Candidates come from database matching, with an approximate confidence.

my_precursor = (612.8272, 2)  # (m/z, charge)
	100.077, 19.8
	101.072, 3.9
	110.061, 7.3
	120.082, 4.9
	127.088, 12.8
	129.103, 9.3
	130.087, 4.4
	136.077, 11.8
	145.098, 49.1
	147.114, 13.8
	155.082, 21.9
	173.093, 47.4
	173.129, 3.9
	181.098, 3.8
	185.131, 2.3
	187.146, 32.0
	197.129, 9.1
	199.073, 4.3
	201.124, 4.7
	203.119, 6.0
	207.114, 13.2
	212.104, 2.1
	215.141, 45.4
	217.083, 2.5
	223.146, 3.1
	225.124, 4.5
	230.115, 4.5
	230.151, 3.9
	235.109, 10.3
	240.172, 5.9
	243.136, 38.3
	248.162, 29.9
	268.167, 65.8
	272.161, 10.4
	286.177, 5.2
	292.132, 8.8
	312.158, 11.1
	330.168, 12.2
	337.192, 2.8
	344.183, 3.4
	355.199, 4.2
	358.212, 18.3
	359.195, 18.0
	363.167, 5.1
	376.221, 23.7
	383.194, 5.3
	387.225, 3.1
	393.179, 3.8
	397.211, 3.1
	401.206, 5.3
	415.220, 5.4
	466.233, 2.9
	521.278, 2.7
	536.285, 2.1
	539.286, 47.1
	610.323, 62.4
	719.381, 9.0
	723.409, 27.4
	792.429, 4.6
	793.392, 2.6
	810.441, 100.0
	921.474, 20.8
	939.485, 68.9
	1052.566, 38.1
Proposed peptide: ATLESLAYQTK
P(correct): 0.99
PTMs: none
Precursor mass error: +0.1 ppm
Explained intensity: 91%
Bonds covered: 9 of 10
Organism: Bacillus subtilis
Neutral mass: 1223.640 Da
Order taken from the database: A1-T2
Fragment matches: 810.441 y7; 939.485 y8; 268.167 b3-18; 610.323 y5; 145.098 a2; 173.093 b2; 539.286 y4; 215.141 int. TL; 243.136 int. LE; 1052.566 y9; 187.146 int. TL-28; 248.162 y2; 723.409 y6; 376.221 y3; 155.082 b2-18; 921.474 y8-18; 358.212 y3-18; 359.195 y3-17; 147.114 y1; 207.114 int. AY-28; 330.168 int. LES; 136.077 Imm-Y; 312.158 int. LES-18; 272.161 int. SLA; 235.109 int. AY; 129.103 y1-18; 197.129 int. TL-18; 292.132 int. YQ; 415.220 b4; 401.206 int. ESLA; 286.177 b3; 363.167 int. AYQ; 201.124 int. SL; 792.429 y7-18; 225.124 int. LE-18; 230.115 int. QT; 130.087 y1-17; 199.073 int. ES-18; 101.072 Imm-Q; 230.151 y2-18; 173.129 int. SL-28; 393.179 int. YQT; 344.183 int. TLE; 387.225 a4; 397.211 b4-18; 521.278 y4-18; 217.083 int. ES; 185.131 int. LA; 212.104 int. QT-18

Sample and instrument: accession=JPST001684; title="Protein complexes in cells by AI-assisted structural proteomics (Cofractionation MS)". The sample comes from Bacillus subtilis subsp. subtilis str. 168. Sample details: strain: 168. Digested with trypsin. Instrument = Q Exactive.